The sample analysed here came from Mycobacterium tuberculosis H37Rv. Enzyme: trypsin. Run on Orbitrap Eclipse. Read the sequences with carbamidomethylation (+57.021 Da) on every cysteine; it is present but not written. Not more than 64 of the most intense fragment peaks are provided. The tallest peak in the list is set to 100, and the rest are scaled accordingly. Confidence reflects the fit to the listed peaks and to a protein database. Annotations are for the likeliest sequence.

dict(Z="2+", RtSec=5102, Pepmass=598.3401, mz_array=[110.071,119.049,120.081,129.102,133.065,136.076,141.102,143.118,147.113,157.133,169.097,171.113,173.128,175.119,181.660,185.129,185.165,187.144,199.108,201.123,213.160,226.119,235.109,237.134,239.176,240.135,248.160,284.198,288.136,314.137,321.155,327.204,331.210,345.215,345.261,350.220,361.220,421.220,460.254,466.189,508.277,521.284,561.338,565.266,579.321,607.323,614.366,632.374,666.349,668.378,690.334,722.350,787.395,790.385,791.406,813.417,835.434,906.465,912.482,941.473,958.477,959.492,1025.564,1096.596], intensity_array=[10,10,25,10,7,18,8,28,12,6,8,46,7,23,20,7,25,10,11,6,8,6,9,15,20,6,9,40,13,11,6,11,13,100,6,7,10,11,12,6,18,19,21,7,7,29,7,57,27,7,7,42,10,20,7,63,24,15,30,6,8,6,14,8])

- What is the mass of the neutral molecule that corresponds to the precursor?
  1194.666 Da, i.e. (m/z − 1.00728) × 2.

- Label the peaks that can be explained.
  {"147.113": "y1 +K", "248.160": "y2 +T", "345.215": "y3 +P", "508.277": "y4 +Y", "579.321": "y5 +A", "666.349": "y6 +S", "813.417": "y7 +F", "912.482": "y8 +V", "1025.564": "y9 +L", "1096.596": "y10 +A", "171.113": "b2 +VA", "284.198": "b3 +L", "129.102": "y1-H2O", "327.204": "y3-H2O", "143.118": "a2", "157.133": "internal AL-CO", "185.129": "internal AL", "185.165": "internal LV-CO", "199.108": "internal PT", "213.160": "internal LV", "235.109": "internal FS", "120.081": "imm F", "136.076": "imm Y"}

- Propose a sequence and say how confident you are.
  VALVFSAYPTK - 0.99
Probably co-isolated: VHIGNPDGPALDFEVGR, 3+, precursor 598.31. Ions: y1 175.119, b2 237.134, y3 331.210, b3 350.220, y4 460.254, b5 521.284, y5 607.323, y6 722.350, b8 790.385, y7 835.434, y8 906.465, b10 958.477